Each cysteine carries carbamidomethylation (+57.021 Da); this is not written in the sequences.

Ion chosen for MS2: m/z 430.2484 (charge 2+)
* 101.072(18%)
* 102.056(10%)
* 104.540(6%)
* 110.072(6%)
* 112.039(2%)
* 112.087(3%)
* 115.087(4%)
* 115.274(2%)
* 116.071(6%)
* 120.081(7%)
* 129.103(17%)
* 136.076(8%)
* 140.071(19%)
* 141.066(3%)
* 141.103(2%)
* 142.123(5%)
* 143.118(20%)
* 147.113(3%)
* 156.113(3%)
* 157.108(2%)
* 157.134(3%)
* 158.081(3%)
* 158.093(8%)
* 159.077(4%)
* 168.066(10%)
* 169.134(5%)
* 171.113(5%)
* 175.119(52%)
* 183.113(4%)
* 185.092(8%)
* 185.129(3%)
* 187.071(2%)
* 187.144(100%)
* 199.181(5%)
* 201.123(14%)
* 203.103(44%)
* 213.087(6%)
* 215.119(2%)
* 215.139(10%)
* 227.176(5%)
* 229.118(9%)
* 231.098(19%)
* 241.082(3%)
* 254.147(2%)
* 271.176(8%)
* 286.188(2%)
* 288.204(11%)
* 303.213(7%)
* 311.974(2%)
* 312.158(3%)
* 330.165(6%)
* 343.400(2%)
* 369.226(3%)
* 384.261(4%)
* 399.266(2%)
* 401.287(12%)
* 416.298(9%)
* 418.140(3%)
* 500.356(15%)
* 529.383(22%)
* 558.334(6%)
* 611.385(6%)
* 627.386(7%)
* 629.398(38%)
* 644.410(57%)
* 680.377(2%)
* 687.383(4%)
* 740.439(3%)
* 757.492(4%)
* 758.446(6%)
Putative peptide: TEEVLLR
Estimated confidence: near certain, 99%
Modified residues: none
Elemental formula: C37H66N10O13
Calculated mass: 858.4811 Da
Share of listed intensity explained: 34%
Bonds covered: 6 of 6
From protein: Large ribosomal subunit protein bL25 (rplY, Q7WNY3)
Measured neutral mass: 858.482 Da
Peak identities: 175.119 y1 | 288.204 y2 | 401.287 y3 | 500.356 y4 | 629.398 y5 | 758.446 y6 | 231.098 b2 | 157.108 y1-H2O | 158.093 y1-NH3 | 271.176 y2-NH3 | 384.261 y3-NH3 | 611.385 y5-H2O | 213.087 b2-H2O | 203.103 a2 | 102.056 immonium E | 112.087 immonium R-NH3
Probably mixed in: TLDLLKR, 2+, precursor 429.77. Ions: 215.139 b2 | 303.213 y2 | 330.165 b3 | 416.298 y3 | 529.383 y4 | 644.410 y5 | 757.492 y6

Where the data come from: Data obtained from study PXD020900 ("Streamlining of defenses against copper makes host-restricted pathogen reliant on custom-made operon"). Sample species: Bordetella bronchiseptica. Digestion was done with trypsin. The instrument used was Q Exactive.